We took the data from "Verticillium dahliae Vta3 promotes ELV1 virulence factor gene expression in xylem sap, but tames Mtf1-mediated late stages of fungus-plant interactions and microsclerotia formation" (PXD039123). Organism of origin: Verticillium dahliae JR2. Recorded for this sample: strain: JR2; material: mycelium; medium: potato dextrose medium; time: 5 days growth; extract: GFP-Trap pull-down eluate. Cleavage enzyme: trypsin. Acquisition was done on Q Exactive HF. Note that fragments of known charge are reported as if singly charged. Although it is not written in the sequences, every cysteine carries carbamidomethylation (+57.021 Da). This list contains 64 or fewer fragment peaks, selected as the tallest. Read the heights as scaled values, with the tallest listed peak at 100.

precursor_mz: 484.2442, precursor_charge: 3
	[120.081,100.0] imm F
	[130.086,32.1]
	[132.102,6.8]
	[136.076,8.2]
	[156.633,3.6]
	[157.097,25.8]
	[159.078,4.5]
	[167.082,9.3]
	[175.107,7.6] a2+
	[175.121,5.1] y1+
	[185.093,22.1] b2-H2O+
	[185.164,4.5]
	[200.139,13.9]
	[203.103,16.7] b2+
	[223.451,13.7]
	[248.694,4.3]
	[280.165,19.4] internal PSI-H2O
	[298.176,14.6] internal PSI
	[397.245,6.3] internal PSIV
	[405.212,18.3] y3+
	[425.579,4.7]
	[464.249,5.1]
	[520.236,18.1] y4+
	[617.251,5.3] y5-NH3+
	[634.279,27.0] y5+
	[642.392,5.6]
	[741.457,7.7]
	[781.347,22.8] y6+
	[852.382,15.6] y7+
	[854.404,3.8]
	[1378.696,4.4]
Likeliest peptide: TTPSIVAFNDTER
Certainty: very high
Competing matches: none
Mods: none
Formula: C62H99N17O23
Explained intensity: 65%
Backbone bonds with an ion: 7 of 12
Protein: Hsp70-like protein (BJF96_g302, A0A2J8E5I6)
Measured neutral mass: 1449.711 Da
Stretches of unproven order: P3-V6, T11-E12